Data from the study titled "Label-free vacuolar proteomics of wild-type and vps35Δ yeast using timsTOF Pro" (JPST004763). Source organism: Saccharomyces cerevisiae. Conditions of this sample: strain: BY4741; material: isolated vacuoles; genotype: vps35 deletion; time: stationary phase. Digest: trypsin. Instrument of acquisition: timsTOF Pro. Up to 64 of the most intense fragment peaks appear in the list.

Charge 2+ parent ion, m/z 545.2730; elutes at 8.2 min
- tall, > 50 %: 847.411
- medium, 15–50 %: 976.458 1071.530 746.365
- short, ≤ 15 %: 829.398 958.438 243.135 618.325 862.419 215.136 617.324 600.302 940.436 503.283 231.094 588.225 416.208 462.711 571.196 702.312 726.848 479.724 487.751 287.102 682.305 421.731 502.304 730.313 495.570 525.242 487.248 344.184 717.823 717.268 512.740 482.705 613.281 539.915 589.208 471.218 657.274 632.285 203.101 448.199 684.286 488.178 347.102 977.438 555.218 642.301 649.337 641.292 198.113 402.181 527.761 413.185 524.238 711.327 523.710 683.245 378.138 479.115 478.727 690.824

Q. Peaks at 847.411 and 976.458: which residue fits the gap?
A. Gap of 129.047 observed, consistent with residue mass 129.043 for glutamate (E).

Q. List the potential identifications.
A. IETENDQLK, 99%

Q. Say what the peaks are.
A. a(2) = 215.136, b(2) = 243.135, b(3) = 344.184, internal NDQL = 471.218, y(8)-H2O^2 = 479.724, y(4) = 503.283, y(5)-NH3 = 600.302, y(5) = 617.324, b(6)-H2O = 684.286, y(6) = 746.365, y(7)-H2O = 829.398, y(7) = 847.411, y(8)-H2O = 958.438, y(8) = 976.458

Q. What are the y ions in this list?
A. y4, y5, y6, y7 and y8.

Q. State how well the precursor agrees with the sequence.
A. The error is -3.2 ppm relative to the theoretical m/z of 545.2748.